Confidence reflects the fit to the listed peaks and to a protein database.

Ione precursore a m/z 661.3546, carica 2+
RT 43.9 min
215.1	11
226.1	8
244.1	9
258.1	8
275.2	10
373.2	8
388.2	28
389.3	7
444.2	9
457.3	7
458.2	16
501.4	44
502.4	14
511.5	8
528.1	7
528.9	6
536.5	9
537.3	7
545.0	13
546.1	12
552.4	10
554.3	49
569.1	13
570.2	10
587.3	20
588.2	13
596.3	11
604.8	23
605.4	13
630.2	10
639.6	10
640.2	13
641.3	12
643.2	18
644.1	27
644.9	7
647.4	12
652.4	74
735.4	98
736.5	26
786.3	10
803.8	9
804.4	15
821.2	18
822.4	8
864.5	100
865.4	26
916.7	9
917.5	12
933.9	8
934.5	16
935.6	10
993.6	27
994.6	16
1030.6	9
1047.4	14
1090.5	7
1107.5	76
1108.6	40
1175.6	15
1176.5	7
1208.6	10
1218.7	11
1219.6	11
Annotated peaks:
| m/z | ion |
|---|---|
| 275.2 | y2 +QK |
| 388.2 | y3 +L |
| 501.4 | y4 +L |
| 735.4 | y6 +AY |
| 864.5 | y7 +E |
| 993.6 | y8 +E |
| 1107.5 | y9 +N |
| 554.3 | y9²⁺ |
| 1208.6 | y10 +T |
| 604.8 | y10²⁺ |
| 215.1 | b2 +LT |
| 458.2 | b4 +NE |
| 587.3 | b5 +E |
| 821.2 | b7 +AY |
| 934.5 | b8 +L |
| 1047.4 | b9 +L |
| 1175.6 | b10 +Q |
| 258.1 | y2-NH3 |
| 647.4 | y5-NH3 |
| 1090.5 | y9-NH3 |
| 640.2 | b6-H2O |
| 917.5 | b8-NH3 |
| 1030.6 | b9-NH3 |
| 652.4 | precursor-H2O²⁺ |
| 389.3 | y3 M+1 |
| 502.4 | y4 M+1 |
| 736.5 | y6 M+1 |
| 822.4 | b7 M+1 |
| 865.4 | y7 M+1 |
| 935.6 | b8 M+1 |
| 994.6 | y8 M+1 |
| 1108.6 | y9 M+1 |
| 1176.5 | b10 M+1 |
Interpretation: LTNEEAYLLQK - 0.50 / ITNEEAYLLQK - 0.50
Mass alone cannot separate the I and L versions.
Precursor neutral mass: 1320.695 Da

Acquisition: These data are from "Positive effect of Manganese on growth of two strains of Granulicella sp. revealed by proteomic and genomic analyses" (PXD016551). This one is from Granulicella sp. Conditions of this sample: strain: WH15; genome: CP042596; material: cells (cytosolic protein extract); time: day 4 of growth; medium: PSYL5 medium. Cleavage enzyme: trypsin. Instrument: LTQ Orbitrap Velos (fragmentation by CID). Low-resolution MS/MS; allow 0.5 m/z on fragment masses.